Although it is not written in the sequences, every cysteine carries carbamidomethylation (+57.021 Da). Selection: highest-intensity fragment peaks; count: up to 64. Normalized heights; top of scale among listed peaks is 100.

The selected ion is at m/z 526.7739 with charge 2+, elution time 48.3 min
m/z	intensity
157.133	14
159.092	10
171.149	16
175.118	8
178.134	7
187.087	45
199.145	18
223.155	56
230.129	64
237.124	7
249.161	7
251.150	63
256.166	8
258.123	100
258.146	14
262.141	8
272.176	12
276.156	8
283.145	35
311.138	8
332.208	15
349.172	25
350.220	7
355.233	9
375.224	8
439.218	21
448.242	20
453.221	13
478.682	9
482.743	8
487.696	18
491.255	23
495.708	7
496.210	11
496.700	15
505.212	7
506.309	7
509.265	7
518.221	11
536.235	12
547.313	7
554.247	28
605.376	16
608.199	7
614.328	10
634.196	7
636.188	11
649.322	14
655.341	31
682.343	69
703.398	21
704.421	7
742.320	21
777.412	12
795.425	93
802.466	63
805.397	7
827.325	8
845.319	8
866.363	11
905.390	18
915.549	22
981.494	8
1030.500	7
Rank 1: AWIKDYEK - high
Mods: none | Calculated monoisotopic mass: 1051.5338 Da | Cleavages seen: 6 of 7 | From protein: Propionate--CoA ligase (acs, O67872) | Protein's organism: Aquifex aeolicus | Neutral mass: 1051.533 Da
Peak identities:
157.133	14	n/a
159.092	10	imm W
171.149	16	n/a
175.118	8	n/a
178.134	7	n/a
187.087	45	n/a
199.145	18	n/a
223.155	56	n/a
230.129	64	a2
237.124	7	n/a
249.161	7	n/a
251.150	63	n/a
256.166	8	n/a
258.123	100	b2
258.146	14	y2-H2O
262.141	8	n/a
272.176	12	n/a
276.156	8	y2
283.145	35	n/a
311.138	8	n/a
332.208	15	n/a
349.172	25	n/a
350.220	7	n/a
355.233	9	n/a
375.224	8	n/a
439.218	21	y3
448.242	20	n/a
453.221	13	n/a
478.682	9	n/a
482.743	8	y7-NH3²⁺
487.696	18	n/a
491.255	23	y7²⁺
495.708	7	n/a
496.210	11	n/a
496.700	15	n/a
505.212	7	n/a
506.309	7	n/a
509.265	7	n/a
518.221	11	n/a
536.235	12	y4-H2O
547.313	7	n/a
554.247	28	y4
605.376	16	n/a
608.199	7	n/a
614.328	10	b5
634.196	7	n/a
636.188	11	n/a
649.322	14	n/a
655.341	31	n/a
682.343	69	y5
703.398	21	n/a
704.421	7	n/a
742.320	21	n/a
777.412	12	y6-H2O
795.425	93	y6
802.466	63	n/a
805.397	7	n/a
827.325	8	n/a
845.319	8	n/a
866.363	11	n/a
905.390	18	n/a
915.549	22	n/a
981.494	8	y7
1030.500	7	n/a
Further peaks fit a co-eluting peptide: HLVGVVVSDK, 2+, precursor 526.81. Ions: b2 251.150, y2 262.141, y3 349.172, b3 350.220, y4 448.242, b5 506.309, b6 605.376, y7 703.398, y8 802.466, y9 915.549

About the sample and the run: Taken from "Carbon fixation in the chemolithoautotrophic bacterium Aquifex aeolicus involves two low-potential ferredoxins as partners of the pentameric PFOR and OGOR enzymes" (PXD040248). The sample originates from Aquifex aeolicus. Recorded for this sample: strain: VF5; material: cells; medium: SME mineral medium with H2/CO2 and thiosulfate; time: late exponential phase; extract: soluble fraction. Protease used: trypsin. Acquisition: HCD on Q Exactive.